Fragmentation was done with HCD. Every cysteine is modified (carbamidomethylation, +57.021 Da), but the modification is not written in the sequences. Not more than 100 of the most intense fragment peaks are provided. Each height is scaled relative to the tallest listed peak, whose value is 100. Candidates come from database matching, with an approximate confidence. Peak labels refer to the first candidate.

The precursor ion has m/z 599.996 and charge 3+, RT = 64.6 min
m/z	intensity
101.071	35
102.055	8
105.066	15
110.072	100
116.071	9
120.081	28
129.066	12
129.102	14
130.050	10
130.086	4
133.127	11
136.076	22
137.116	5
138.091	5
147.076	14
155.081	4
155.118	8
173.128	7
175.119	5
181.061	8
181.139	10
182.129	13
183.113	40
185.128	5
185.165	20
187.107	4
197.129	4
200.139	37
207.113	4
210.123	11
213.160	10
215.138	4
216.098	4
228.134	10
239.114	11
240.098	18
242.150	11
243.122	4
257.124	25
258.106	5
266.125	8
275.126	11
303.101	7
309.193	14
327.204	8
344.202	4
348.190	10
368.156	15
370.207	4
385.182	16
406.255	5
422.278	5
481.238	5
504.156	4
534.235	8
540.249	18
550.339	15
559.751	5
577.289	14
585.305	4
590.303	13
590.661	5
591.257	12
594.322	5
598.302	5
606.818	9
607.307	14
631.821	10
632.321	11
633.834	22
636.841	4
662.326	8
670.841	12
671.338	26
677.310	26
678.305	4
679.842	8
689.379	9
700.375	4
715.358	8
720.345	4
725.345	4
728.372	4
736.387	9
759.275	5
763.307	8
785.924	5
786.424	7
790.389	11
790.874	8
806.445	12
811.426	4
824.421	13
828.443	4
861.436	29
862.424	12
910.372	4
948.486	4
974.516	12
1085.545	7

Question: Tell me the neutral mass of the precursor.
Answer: 1796.966 Da; that is (m/z − 1.00728) times 3.

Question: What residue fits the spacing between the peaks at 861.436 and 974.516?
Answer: For a gap of 113.080, the match is leucine or isoleucine (L/I), with residue mass 113.084.

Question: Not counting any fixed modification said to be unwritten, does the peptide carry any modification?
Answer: Modifications to report: none.

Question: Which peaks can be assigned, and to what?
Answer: 147.076: y1 +Q, 540.249: y4 +HQQ, 677.310: y5 +H, 790.389: y6 +I, 861.436: y7 +A, 974.516: y8 +I, 679.842: y11^2 +QQQ, 736.387: y12^2 +I, 785.924: y13^2 +V, 228.134: b2 +QV, 327.204: b3 +V, 129.066: y1-H2O, 130.050: y1-NH3, 257.124: y2-H2O, 258.106: y2-NH3, 385.182: y3-H2O, 1085.545: y9-NH3, 607.307: y10-NH3^2, 671.338: y11-NH3^2, 210.123: b2-H2O, 309.193: b3-H2O, 422.278: b4-H2O, 550.339: b5-H2O, 806.445: b7-H2O, 689.379: b12-H2O^2, 101.071: a1, 200.139: a2, 594.322: precursor-NH3^3, 185.128: int(IA), 185.165: int(VI-CO), 213.160: int(VI), 242.150: int(IQ), 266.125: int(HQ), 275.126: int(HH), 370.207: int(IQQ), 110.072: Imm-H, 786.424: y13^2 iso1

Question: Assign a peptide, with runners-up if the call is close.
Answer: QVVIQQQIAIHHQQQ, 99%

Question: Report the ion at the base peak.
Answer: The ion at m/z 110.072 is Imm-H, corresponding to the immonium ion of histidine.

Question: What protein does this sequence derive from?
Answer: Polyhomeotic-like protein 1 (PHC1, P78364), residues 392 to 406.

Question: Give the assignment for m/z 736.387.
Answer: At m/z 736.387 the ion is y12^2, which denotes the last 12 residues (IQQQIAIHHQQQ), charge 2+.

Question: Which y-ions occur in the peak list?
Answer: y1, y4, y5, y6, y7, y8, y11, y12 and y13.